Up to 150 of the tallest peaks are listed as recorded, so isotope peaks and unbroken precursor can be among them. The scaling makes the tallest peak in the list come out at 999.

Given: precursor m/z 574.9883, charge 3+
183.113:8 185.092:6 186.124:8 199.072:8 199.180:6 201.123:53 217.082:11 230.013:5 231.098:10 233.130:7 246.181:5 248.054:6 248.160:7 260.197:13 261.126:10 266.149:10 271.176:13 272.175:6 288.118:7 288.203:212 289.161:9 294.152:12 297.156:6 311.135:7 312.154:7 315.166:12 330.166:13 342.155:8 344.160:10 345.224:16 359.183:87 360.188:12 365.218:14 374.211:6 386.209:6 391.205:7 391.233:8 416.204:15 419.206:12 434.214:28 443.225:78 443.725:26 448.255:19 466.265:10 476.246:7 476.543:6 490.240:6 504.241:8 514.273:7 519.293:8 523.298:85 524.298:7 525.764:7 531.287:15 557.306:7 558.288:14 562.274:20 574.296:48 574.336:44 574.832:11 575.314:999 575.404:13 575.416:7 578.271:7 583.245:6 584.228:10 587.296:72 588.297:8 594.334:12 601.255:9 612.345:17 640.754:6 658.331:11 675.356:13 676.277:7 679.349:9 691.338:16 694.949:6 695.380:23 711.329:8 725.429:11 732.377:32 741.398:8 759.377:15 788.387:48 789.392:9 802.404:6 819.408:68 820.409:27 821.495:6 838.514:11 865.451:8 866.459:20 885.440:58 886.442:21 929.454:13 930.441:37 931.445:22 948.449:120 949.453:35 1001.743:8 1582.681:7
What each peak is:
- b2+, 186.12
- b3-NH3+, 297.16
- y8-H2O++, 434.21
- y8++, 443.23
- y8++ iso1, 443.73
- y4+, 476.25
- b6-H2O+, 594.33
- b6+, 612.35
- y6+, 691.34
- b7+, 725.43
- y7+, 788.39
- y7+ iso1, 789.39
- b8-NH3+, 821.50
- b8+, 838.51
- y8+, 885.44
- y8+ iso1, 886.44
Suggested sequence: GKQAQVLLPPSQSVDR
Est. probability: 90%
Lower-ranked matches: none found
Modifications: none; Calculated mass: 1721.9424 Da; Protein match: Magnesium-chelatase 67 kDa subunit (bchD, Q93SW0); Location: 476-491; Species: Chlorobaculum tepidum; Residues whose order the peaks leave open: G1-K2, Q3-V6, S11-Q12, S13-R16

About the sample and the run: The sample originates from Chlorobaculum tepidum TLS. Sample details: material: whole cell lysate; time: 40 hours post incubation. Digestion enzyme: trypsin. Tandem mass spectra were obtained by HCD.